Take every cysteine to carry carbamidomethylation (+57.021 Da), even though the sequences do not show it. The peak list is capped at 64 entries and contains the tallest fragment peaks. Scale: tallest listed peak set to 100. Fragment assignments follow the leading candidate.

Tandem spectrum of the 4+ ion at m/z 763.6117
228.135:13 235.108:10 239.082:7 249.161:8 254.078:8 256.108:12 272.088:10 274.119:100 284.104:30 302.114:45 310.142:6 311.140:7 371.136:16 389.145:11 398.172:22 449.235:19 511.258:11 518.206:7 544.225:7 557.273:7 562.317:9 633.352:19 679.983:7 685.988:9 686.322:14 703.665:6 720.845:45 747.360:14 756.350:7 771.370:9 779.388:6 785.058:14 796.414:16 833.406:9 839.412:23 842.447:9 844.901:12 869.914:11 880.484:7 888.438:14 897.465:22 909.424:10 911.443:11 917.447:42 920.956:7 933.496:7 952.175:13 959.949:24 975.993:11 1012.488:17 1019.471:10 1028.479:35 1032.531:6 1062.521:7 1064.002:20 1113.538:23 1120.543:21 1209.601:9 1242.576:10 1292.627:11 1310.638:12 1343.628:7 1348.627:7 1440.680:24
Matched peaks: 562.317 y4 | 633.352 y5 +A | 796.414 y6 +Y | 897.465 y7 +T | 449.235 y7(2+) | 1012.488 y8 +D | 1113.538 y9 +T | 557.273 y9(2+) | 1242.576 y10 +E | 1343.628 y11 +T | 1440.680 y12 +P | 720.845 y12(2+) | 771.370 y13(2+) +T | 844.901 y14(2+) +F | 909.424 y15(2+) +E | 959.949 y16(2+) +T | 1028.479 y17(2+) +H | 685.988 y17(3+) | 1064.002 y18(2+) +A | 1120.543 y19(2+) +L | 747.360 y19(3+) | 785.058 y20(3+) +I | 839.412 y21(3+) +Y | 888.438 y22(3+) +F | 917.447 y23(3+) +S | 302.114 b2 +DW | 389.145 b3 +S | 779.388 y6-NH3 | 1019.471 y17-H2O(2+) | 284.104 b2-H2O | 371.136 b3-H2O | 518.206 b4-H2O | 274.119 a2 | 235.108 internal SF | 311.140 internal FY | 398.172 internal SFY | 511.258 internal SFYI | 544.225 internal PTETD | 686.322 y17(3+)+i
Leading candidate: DWSFYILAHTEFTPTETDTYACRVK (high)
Mods: only the fixed ones
Chemical formula: C139H199N33O43S
Precursor mass error: +1.9 ppm
Cleavages seen: 20 of 24
From protein: Beta-2-microglobulin (B2m, P01887)
Protein positions: 79-103

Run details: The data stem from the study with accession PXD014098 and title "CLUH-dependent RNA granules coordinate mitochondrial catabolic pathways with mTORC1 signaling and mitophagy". The sample was taken from Mus musculus. Sample conditions: material: primary hepatocytes; genotype: liver-specific Cluh knockout. Cleavage enzyme: trypsin. MS instrument: Q Exactive | fragmentation: HCD.